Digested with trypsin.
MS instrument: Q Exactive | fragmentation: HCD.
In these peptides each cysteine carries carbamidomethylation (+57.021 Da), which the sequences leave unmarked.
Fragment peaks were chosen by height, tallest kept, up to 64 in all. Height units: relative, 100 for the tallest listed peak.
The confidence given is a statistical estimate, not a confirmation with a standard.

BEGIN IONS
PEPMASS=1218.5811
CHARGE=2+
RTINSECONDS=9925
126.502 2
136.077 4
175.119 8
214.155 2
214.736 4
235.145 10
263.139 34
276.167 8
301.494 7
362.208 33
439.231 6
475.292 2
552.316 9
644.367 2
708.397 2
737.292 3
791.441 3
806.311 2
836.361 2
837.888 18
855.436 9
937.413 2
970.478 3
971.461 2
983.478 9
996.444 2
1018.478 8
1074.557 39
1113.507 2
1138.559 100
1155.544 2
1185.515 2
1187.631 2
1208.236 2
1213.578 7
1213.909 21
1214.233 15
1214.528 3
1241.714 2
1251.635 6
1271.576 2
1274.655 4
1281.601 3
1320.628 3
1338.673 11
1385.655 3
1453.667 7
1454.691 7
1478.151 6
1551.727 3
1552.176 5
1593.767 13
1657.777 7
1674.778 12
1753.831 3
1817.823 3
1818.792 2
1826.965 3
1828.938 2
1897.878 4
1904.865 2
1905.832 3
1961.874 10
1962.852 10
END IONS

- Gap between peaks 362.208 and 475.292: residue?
  A gap of 113.084 fits leucine or isoleucine (L/I), residue mass 113.084.

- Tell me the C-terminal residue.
  R, that is, arginine.

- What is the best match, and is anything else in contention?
  VYVIGSCGFDSIPADM[+15.9949]GVLYTR
How sure: near certain
Competing matches: none

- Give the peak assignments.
  136.077 Y immonium; 175.119 y_1; 235.145 a_2; 263.139 b_2; 276.167 y_2; 362.208 b_3; 439.231 y_3; 475.292 b_4; 552.316 y_4; 791.441 y_7-CH4SO; 855.436 y_7; 1074.557 y_10-CH4SO; 1138.559 y_10; 1185.515 b_11; 1251.635 y_11; 1338.673 y_12; 1657.777 y_15; 1753.831 y_16-CH4SO; 1817.823 y_16; 1897.878 y_18-CH4SO; 1904.865 y_17; 1961.874 y_18

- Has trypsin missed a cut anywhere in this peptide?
  No missed sites.

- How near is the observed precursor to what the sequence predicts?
  Computed m/z 1218.5823, giving -1.0 ppm error.